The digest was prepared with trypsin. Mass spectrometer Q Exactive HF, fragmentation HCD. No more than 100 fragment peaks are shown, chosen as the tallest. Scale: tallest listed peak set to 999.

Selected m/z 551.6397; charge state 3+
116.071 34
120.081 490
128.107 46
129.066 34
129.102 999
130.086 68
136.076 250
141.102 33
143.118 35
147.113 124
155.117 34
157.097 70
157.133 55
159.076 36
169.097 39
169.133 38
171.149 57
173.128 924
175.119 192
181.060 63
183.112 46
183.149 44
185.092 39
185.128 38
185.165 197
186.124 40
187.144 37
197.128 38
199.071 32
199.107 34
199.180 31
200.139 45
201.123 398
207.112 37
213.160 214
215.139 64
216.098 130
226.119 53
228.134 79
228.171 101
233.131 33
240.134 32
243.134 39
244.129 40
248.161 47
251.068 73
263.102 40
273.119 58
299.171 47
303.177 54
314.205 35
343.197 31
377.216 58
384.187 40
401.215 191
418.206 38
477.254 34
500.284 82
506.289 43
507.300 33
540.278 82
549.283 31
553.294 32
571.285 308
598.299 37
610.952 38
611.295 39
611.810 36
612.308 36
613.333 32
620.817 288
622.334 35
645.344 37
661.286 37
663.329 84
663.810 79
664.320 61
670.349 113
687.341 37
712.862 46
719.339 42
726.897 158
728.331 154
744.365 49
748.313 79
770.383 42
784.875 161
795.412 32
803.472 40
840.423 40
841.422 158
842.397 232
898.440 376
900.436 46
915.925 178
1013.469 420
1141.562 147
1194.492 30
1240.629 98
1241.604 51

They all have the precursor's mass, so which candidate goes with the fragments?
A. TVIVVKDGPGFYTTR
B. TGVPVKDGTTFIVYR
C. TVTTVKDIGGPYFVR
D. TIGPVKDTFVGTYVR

Candidate A, TVIVVKDGPGFYTTR. b and y ion matches: 16 for A, 2 for B, 4 for C and 2 for D.

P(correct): 99%
Ions assigned: immonium F (120.081), immonium Y (136.076), a2 (173.128), y1 (175.119), b2-H2O (183.112), int(VI-CO) (185.165), b2 (201.123), int(VI) (213.160), int(VK) (228.171), int(KD) (244.129), b3 (314.205), int(VKD) (343.197), y3 (377.216), y4 (540.278), y10++ (571.285), y11-H2O++ (611.810), y11-NH3++ (612.308), y11++ (620.817), y12++ (670.349), y5 (687.341), y13++ (726.897), y6 (744.365), y7 (841.422), y8 (898.440), y9 (1013.469), y10 (1141.562), y11 (1240.629)